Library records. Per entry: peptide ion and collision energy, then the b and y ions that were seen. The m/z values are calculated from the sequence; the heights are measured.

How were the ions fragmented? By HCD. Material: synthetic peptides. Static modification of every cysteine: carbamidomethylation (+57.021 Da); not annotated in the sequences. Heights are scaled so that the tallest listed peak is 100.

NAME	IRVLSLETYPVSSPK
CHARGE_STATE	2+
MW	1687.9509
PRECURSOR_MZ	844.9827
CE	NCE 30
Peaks
244.166|100 [y2]
1075.615|53 [b9]
1445.800|45 [b13]
614.351|42 [y6]
418.230|26 [y4]
331.198|25 [y3]
1271.736|24 [b11]
1358.768|15 [b12]
147.113|13 [y1]
811.504|13 [b7]
912.551|11 [b8]
878.462|10 [y8]
1007.504|10 [y9]
586.837|6 [b10++]
777.414|6 [y7]
1207.620|6 [y11]
270.192|5 [b2]
788.441|4 [y14++]
538.311|3 [b9++]
1320.705|2 [y12]
1120.589|2 [y10]
482.345|2 [b4]
456.779|2 [b8++]

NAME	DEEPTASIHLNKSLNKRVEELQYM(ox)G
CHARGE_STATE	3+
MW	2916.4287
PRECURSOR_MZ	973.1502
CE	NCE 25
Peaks
1272.666|100 [y22++]
245.077|72 [b2]
386.138|54 [y3]
374.119|43 [b3]
1266.656|43 [b22++]
223.075|40 [y2]
1202.627|28 [b21++]
1038.039|22 [y17++]
1173.615|19 [y20++]
1348.188|16 [b23++]
1081.564|16 [b19++]
1094.581|15 [y18++]
1146.085|13 [b20++]

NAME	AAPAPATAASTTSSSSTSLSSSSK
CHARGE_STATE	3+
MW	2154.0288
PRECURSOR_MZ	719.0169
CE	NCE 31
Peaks
240.134|100 [b3]
495.241|91 [y5]
883.437|77 [y9]
970.469|64 [y10]
922.940|61 [y20++]
408.209|56 [y4]
695.357|53 [y7]
796.405|53 [y8]
311.171|50 [b4]
1144.533|50 [y12]
143.081|49 [b2]
1245.580|47 [y13]
321.177|45 [y3]
1057.501|35 [y11]
580.309|33 [b7]
608.325|32 [y6]
1433.660|31 [y15]

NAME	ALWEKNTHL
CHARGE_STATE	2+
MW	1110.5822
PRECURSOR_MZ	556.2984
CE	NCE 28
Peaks
464.238|100 [y7++]
927.468|45 [y7]
741.389|29 [y6]
520.780|24 [y8++]
490.751|23 [b8++]
612.346|21 [y5]
185.128|13 [b2]
500.250|11 [b4]
742.388|10 [b6]
269.161|8 [y2]
484.251|8 [y4]
843.436|8 [b7]
371.208|7 [b3]
980.495|4 [b8]
370.208|3 [y3]
628.345|1 [b5]
132.102|1 [y1]

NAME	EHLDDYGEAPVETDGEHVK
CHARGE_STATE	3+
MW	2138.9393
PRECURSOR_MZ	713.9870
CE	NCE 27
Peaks
555.775|100 [y10++]
1030.411|56 [b9]
1110.543|44 [y10]
914.421|41 [y8]
959.374|38 [b8]
785.379|25 [y7]
1013.490|17 [y9]
591.293|15 [y11++]
830.332|14 [b7]
480.191|12 [b8++]
684.326|11 [y13++]
684.331|11 [y6]
773.310|10 [b6]
569.304|10 [y5]
267.109|9 [b2]
515.709|8 [b9++]
380.193|6 [b3]
937.426|6 [y17++]
564.236|6 [b10++]
147.113|5 [y1]
610.247|5 [b5]
383.240|4 [y3]
1181.580|3 [y11]
393.193|3 [y7++]
613.770|3 [b11++]
415.669|3 [b7++]
457.714|2 [y8++]
880.884|2 [y16++]
246.181|2 [y2]
1226.532|2 [b11]
1355.575|1 [b12]
495.220|1 [b4]

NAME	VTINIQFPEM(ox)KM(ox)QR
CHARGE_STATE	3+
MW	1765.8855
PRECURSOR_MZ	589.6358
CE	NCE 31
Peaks
727.350|100 [y11++]
951.439|88 [y7]
201.123|79 [b2]
783.892|68 [y12++]
670.328|47 [y10++]
476.223|45 [y7++]
834.416|43 [y13++]
549.757|41 [y8++]
1098.507|37 [y8]
613.786|32 [y9++]
1226.566|13 [y9]
541.334|10 [b5]
428.250|10 [b4]
175.119|9 [y1]
725.343|8 [y5]
450.213|7 [y3]
578.308|5 [y4]
854.386|5 [y6]
303.178|5 [y2]
363.175|2 [y5++]

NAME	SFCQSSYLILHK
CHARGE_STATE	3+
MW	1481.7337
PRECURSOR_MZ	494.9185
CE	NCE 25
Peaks
624.824|100 [y10++]
235.108|14 [b2]
960.551|13 [y8]
510.340|12 [y4]
623.424|11 [y5]
397.256|8 [y3]
544.809|7 [y9++]
284.172|6 [y2]
786.487|5 [y6]
698.358|5 [y11++]
480.779|5 [y8++]
873.519|4 [y7]
147.113|3 [y1]
393.747|3 [y6++]
395.138|2 [b3]
312.216|2 [y5++]
255.674|1 [y4++]
860.324|1 [b7]
523.197|1 [b4]
610.229|1 [b5]
697.261|1 [b6]
973.408|1 [b8]
437.263|1 [y7++]
1088.610|1 [y9]

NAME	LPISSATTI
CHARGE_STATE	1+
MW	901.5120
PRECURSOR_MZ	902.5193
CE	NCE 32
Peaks
211.144|100 [b2]
411.260|46 [b4]
324.228|35 [b3]
569.329|34 [b6]
789.435|27 [y8]
498.292|19 [b5]
670.377|19 [b7]
771.425|18 [b8]
233.150|11 [y2]
334.197|8 [y3]
579.298|7 [y6]
405.234|2 [y4]
132.102|1 [y1]

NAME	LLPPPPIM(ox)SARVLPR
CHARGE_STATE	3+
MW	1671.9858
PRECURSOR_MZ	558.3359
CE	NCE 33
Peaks
626.863|100 [y11++]
675.390|56 [y12++]
723.916|29 [y13++]
578.337|29 [y10++]
227.175|8 [b2]
175.119|2 [y1]
529.811|2 [y9++]
272.172|1 [y2]
484.324|1 [y4]
473.269|1 [y8++]
1252.719|1 [y11]
385.256|1 [y3]
1155.667|1 [y10]
324.228|1 [b3]

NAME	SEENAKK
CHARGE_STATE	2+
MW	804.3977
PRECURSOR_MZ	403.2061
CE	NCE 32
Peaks
589.330|100 [y5]
217.082|63 [b2]
147.113|39 [y1]
460.288|31 [y4]
275.208|27 [y2]
346.245|18 [y3]
718.373|18 [y6]
359.690|4 [y6++]
346.124|4 [b3]
531.205|3 [b5]
460.167|2 [b4]

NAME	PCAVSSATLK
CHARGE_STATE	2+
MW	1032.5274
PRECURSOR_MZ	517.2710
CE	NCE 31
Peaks
776.451|100 [y8]
936.482|61 [y9]
258.091|59 [b2]
147.113|48 [y1]
705.414|39 [y7]
329.128|33 [b3]
606.346|30 [y6]
468.745|18 [y9++]
428.196|14 [b4]
260.197|10 [y2]
361.245|7 [y3]

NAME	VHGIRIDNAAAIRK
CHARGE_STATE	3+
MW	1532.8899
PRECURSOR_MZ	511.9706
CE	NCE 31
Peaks
649.389|100 [y12++]
237.135|25 [b2]
717.918|9 [y13++]
147.113|6 [y1]
743.452|5 [y7]
558.372|5 [y5]
488.770|4 [b9++]
487.335|4 [y4]
396.230|4 [b7++]
620.878|3 [y11++]
524.288|2 [b10++]
294.156|2 [b3]
694.399|2 [b13++]
453.251|1 [b8++]
564.336|1 [y10++]
416.298|1 [y3]
629.409|1 [y6]
244.171|1 [y4++]
372.230|1 [y7++]

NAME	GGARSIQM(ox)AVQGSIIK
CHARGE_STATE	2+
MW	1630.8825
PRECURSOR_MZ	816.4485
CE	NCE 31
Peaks
260.197|100 [y2]
147.113|79 [y1]
987.504|71 [b10]
444.721|56 [b9++]
517.334|35 [y5]
1372.700|34 [b14]
888.436|33 [b9]
494.256|31 [b10++]
670.363|27 [b7]
586.796|26 [b12++]
645.393|25 [y6]
558.285|24 [b11++]
1259.616|20 [b13]
630.312|20 [b13++]
373.281|18 [y3]
1115.563|16 [b11]
542.305|16 [b6]
460.313|15 [y4]
409.203|15 [b8++]
1485.784|15 [b15]
342.188|13 [b4]
815.499|10 [y8]
186.087|10 [b3]
645.858|9 [y12++]
744.461|8 [y7]
1172.584|8 [b12]
743.396|4 [b15++]
1090.593|4 [y10]
962.534|3 [y9]
429.220|3 [b5]

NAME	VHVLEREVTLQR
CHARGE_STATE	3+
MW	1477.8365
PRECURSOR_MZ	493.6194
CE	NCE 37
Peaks
621.862|100 [y10++]
572.328|55 [y9++]
237.135|53 [b2]
175.119|22 [y1]
451.264|11 [y7++]
517.309|10 [y4]
690.391|9 [y11++]
616.378|7 [y5]
745.420|7 [y6]
336.203|7 [b3]
515.786|5 [y8++]
416.262|4 [y3]
303.178|3 [y2]
432.240|2 [b7++]
532.298|1 [b9++]
863.473|1 [b7]
578.330|1 [b5]
481.775|1 [b8++]
259.158|1 [y4++]
449.287|1 [b4]
208.634|1 [y3++]